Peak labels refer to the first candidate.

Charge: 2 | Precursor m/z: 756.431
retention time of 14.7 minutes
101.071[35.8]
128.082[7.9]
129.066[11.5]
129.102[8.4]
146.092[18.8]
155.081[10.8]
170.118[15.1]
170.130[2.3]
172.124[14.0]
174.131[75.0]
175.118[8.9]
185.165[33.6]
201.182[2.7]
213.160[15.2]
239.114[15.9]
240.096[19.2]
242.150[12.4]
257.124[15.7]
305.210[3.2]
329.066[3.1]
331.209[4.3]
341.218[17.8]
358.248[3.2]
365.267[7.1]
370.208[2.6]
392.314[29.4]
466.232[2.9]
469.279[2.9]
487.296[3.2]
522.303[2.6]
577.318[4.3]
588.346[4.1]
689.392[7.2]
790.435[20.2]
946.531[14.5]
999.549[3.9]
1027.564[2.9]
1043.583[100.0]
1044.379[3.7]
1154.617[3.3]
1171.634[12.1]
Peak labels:
ion	m/z
y11	1043.583
imm(Q)	101.071
a2	185.165
y8	790.435
b3	341.218
QQ internal	257.124
b2	213.160
y10	946.531
LQ internal	242.150
y12	1171.634
PG internal	155.081
y1	175.118
y7	689.392
y3	331.209
y12-H2O²⁺	577.318
y6	588.346
y12-NH3	1154.617
y5	487.296
b4	469.279
y11²⁺	522.303
LQQ internal	370.208
Suggested sequence: VLQQPGVTTTGVGVR
Assignment confidence: 0.99
Molecular formula: C65H114N20O21
Bonds covered: 10 of 14
Protein: Pyrroline-5-carboxylate reductase (PYCR2, A0A1L2I8P5)
Organism: Ctenopharyngodon idella
Precursor neutral mass: 1510.847 Da

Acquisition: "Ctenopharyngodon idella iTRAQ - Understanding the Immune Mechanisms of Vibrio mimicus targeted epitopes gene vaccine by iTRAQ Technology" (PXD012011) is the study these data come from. Source organism: Ctenopharyngodon idella. The digesting enzyme was trypsin. The data come from Q Exactive.